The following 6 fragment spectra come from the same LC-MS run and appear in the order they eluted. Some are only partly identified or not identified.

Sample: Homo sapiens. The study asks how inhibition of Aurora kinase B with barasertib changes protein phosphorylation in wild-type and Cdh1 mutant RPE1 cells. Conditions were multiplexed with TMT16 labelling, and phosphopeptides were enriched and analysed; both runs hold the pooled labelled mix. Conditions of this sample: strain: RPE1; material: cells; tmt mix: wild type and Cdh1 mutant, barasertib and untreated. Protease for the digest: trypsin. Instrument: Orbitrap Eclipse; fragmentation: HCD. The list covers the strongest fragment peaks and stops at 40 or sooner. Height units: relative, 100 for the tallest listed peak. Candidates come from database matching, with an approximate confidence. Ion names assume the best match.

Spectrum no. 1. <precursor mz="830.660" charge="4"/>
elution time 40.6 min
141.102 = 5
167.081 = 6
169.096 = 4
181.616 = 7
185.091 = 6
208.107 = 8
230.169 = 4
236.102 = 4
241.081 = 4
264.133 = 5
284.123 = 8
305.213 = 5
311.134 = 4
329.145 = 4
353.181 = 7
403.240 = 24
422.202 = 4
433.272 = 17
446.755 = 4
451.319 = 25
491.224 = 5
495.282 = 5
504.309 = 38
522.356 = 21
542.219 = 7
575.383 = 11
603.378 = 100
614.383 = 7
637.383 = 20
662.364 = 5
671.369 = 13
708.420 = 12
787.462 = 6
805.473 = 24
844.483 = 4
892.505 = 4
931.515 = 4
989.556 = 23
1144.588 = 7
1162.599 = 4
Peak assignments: 451.319 = y1, 522.356 = y2, 637.383 = y3, 708.420 = y4, 805.473 = y5, 403.240 = y5++, 892.505 = y6, 446.755 = y6++, 989.556 = y7, 495.282 = y7++, 671.369 = y11++, 433.272 = b1, 504.309 = b2, 603.378 = b3, 787.462 = b5, 844.483 = b6, 931.515 = b7, 1162.599 = b10, 662.364 = y11-H2O++, 1144.588 = b10-H2O, 575.383 = a3, 141.102 = int PA-CO, 167.081 = int PS-H2O, 169.096 = int PA, 185.091 = int PS, 284.123 = int PAD, 329.145 = int PSGS, 353.181 = int PPGT, 305.213 = intact tag
Plausible peptides:
- (tmtpro)-QAVPSGSSGSLSTSSSSS(ph)PPGTPSPADAK(tmtpro)	30%
- (tmtpro)-QAVPSGSSGSLS(ph)TSSSSSPPGTPSPADAK(tmtpro)	10%
- (tmtpro)-QAVPSGSSGSLSTSSS(ph)SSPPGTPSPADAK(tmtpro)	10%
- (tmtpro)-QAVPSGSSGSLSTSS(ph)SSSPPGTPSPADAK(tmtpro)	10%
- something else	40%

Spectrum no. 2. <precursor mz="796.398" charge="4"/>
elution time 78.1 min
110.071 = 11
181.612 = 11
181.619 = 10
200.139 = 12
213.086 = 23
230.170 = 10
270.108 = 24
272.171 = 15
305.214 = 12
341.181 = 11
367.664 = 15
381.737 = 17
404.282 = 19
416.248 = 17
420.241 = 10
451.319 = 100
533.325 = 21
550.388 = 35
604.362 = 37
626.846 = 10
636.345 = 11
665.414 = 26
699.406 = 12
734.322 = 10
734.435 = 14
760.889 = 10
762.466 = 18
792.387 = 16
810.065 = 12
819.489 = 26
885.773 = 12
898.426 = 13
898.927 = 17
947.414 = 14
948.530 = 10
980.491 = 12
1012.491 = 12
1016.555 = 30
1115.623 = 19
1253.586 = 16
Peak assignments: 451.319 = y1, 550.388 = y2, 665.414 = y3, 762.466 = y4, 381.737 = y4++, 819.489 = y5, 948.530 = y6, 404.282 = b1, 533.325 = b2, 604.362 = b3, 1016.555 = b7, 1115.623 = b8, 626.846 = b9++, 947.414 = b14++, 792.387 = b12-H3PO4++, 898.426 = b14-H3PO4++, 213.086 = int PD, 270.108 = int GPD, 110.071 = Imm-H, 305.214 = intact tag, 898.927 = b14-H3PO4++ isotope
Plausible peptides:
- (tmtpro)-VEAPSLDVHM(ox)DS(ph)PDINIEGPDVK(tmtpro) picked at isotope +1	98%
Stretches of unproven order: P4-D7, M10-D14, I15-I17

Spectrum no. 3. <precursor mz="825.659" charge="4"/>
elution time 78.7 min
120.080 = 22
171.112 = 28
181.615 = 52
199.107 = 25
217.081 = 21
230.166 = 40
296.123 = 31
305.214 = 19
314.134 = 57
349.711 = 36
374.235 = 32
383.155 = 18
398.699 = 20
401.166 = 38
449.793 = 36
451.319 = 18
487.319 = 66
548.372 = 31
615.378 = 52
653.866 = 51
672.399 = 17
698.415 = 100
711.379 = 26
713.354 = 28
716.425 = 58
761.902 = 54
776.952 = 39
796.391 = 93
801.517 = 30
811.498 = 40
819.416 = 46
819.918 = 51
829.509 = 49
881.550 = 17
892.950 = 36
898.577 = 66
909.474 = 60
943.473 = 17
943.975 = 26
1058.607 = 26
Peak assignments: 451.319 = y1, 548.372 = y2, 898.577 = y5, 449.793 = y5++, 1058.607 = y6, 653.866 = y8++, 711.379 = y9++, 761.902 = y10++, 819.416 = y11++, 892.950 = y12++, 943.473 = y13++, 713.354 = b3, 881.550 = y5-NH3, 487.319 = b2-H3PO4, 615.378 = b3-H3PO4, 716.425 = b4-H3PO4, 796.391 = b4-H2O, 829.509 = b5-H3PO4, 909.474 = b5-H2O, 171.112 = int PT-CO, 199.107 = int PT, 217.081 = int TD, 296.123 = int PTD-H2O, 314.134 = int PTD, 401.166 = int PTDS, 120.080 = Imm-F, 305.214 = intact tag, 819.918 = y11++ isotope, 943.975 = y13++ isotope
Plausible peptides:
- (tmtpro)-S(ph)LQTLPTDSSTFDTDTFC(cam)PPRPK(tmtpro)	99%
Stretches of unproven order: S1-Q3, T4-S10, T16-F17, P19-R21

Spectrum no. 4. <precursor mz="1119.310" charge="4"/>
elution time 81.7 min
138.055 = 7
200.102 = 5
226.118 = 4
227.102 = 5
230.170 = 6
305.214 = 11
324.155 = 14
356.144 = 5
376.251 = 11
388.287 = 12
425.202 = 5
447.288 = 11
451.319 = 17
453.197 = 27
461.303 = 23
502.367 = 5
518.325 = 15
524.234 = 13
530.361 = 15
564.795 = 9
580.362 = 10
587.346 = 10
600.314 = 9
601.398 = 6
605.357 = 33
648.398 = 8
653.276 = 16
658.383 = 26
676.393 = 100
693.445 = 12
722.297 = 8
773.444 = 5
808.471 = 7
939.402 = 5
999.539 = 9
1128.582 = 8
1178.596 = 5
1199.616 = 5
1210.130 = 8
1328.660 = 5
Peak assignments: 451.319 = y1, 580.362 = y2, 693.445 = y3, 808.471 = y4, 376.251 = b1, 447.288 = b2, 518.325 = b3, 605.357 = b4, 676.393 = b5, 773.444 = b6, 999.539 = b8, 1128.582 = b9, 1199.616 = b10, 1328.660 = b11, 1178.596 = y7-H3PO4, 1210.130 = y15-H3PO4++, 587.346 = b4-H2O, 658.383 = b5-H2O, 648.398 = a5, 200.102 = int AQ, 226.118 = int PQ, 227.102 = int PE, 324.155 = int PPE, 356.144 = int PEE, 453.197 = int PPEE, 502.367 = int PK(tmtpro)-CO, 524.234 = int PPEEA, 530.361 = int PK(tmtpro), 601.398 = int APK(tmtpro), 653.276 = int PPEEAE, 305.214 = intact tag
Plausible peptides:
- (tmtpro)-AAASAPPEEAESAQASLAPK(tmtpro)PQEDELDS(ph)WDLEK(tmtpro) picked at isotope +1	90%
Stretches of unproven order: P7-E8, S12-W29

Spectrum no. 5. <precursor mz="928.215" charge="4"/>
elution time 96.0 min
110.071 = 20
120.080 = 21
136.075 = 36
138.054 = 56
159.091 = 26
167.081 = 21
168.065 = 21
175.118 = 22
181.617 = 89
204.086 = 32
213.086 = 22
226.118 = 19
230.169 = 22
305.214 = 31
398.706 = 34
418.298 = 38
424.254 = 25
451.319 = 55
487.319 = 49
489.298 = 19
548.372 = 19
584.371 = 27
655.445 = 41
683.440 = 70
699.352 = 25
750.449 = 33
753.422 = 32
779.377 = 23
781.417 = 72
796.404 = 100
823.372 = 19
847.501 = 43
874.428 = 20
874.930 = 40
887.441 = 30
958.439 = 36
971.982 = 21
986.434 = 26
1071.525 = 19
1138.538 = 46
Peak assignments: 175.118 = y1, 699.352 = y6, 796.404 = y7, 398.706 = y7++, 1138.538 = y10, 874.428 = y16++, 418.298 = b1, 781.417 = b4, 779.377 = y7-NH3, 487.319 = b2-H3PO4, 584.371 = b3-H3PO4, 683.440 = b4-H3PO4, 753.422 = a4, 226.118 = int PGA, 136.075 = Imm-Y, 159.091 = Imm-W, 305.214 = intact tag, 874.930 = y16++ isotope
Plausible peptides:
- (tmtpro)-IS(ph)PVPPGAWQEGYPPPPLNTSPMNPPNQGQR picked at isotope +2	80%
- (tmtpro)-IS(ph)PVPPGAWQEGYPPPPLN(deam)TSPMNPPNQGQR picked at isotope +1	5%
- something else	15%

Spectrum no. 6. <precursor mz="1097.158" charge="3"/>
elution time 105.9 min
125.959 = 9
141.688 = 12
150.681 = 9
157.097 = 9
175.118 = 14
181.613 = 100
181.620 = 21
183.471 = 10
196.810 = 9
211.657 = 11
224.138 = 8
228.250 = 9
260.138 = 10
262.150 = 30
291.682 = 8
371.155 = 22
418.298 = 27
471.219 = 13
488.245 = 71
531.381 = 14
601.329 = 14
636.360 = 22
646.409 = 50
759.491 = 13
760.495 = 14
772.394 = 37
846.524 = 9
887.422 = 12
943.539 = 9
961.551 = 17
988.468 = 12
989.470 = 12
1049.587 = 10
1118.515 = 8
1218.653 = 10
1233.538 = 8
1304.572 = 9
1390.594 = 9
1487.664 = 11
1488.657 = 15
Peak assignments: 175.118 = y1, 262.150 = y2, 488.245 = y4, 601.329 = y5, 772.394 = y7, 887.422 = y8, 988.468 = y9, 1390.594 = y13, 1487.664 = y14, 418.298 = b1, 531.381 = b2, 646.409 = b3, 759.491 = b4, 846.524 = b5, 961.551 = b6, 471.219 = y4-NH3, 943.539 = b6-H2O, 1218.653 = b9-H3PO4, 371.155 = int PSAD, 760.495 = b4 isotope, 989.470 = y9 isotope, 1488.657 = y14 isotope
Plausible peptides:
- (tmtpro)-LLDLSDS(ph)TSVAS(ph)FPSADETDGNLPESR picked at isotope +2	50%
- (tmtpro)-LLDLSDSTS(ph)VAS(ph)FPSADETDGNLPESR picked at isotope +2	20%
- (tmtpro)-LLDLSDST(ph)SVAS(ph)FPSADETDGNLPESR picked at isotope +2	15%